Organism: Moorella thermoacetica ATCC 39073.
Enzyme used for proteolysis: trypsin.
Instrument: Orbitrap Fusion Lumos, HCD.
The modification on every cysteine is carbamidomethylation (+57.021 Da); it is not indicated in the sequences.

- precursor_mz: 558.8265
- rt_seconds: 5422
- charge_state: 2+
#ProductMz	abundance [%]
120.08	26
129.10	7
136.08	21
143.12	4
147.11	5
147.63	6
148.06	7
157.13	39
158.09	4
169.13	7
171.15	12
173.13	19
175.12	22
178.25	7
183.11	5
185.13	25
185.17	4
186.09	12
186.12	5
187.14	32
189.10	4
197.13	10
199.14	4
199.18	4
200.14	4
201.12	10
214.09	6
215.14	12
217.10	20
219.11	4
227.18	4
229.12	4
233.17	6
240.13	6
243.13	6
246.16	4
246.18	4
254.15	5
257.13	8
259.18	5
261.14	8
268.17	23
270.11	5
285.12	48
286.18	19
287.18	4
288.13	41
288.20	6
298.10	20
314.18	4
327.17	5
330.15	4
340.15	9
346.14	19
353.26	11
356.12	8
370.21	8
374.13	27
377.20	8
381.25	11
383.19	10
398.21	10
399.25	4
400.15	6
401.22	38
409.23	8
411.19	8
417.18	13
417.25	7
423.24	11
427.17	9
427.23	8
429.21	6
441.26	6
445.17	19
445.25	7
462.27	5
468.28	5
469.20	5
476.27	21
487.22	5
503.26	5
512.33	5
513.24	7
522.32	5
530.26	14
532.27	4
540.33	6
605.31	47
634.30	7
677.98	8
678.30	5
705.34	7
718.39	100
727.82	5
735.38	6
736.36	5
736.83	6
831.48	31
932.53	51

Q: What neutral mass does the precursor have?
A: By the relation M = (m/z − 1.00728) × 2, M is 1115.638 Da.

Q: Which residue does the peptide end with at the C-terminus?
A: Arginine (R).

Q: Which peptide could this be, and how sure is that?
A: ALTILEVMAR, 99%

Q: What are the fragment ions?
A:
175.12 y1
246.16 y2
377.20 y3
476.27 y4
605.31 y5
718.39 y6
831.48 y7
932.53 y8
185.13 b2
286.18 b3
158.09 y1-NH3
268.17 b3-H2O
381.25 b4-H2O
157.13 a2

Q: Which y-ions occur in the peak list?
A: y1, y2, y3, y4, y5, y6, y7 and y8.

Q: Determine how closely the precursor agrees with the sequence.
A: The expected m/z is 558.8259, making the error +1.1 ppm.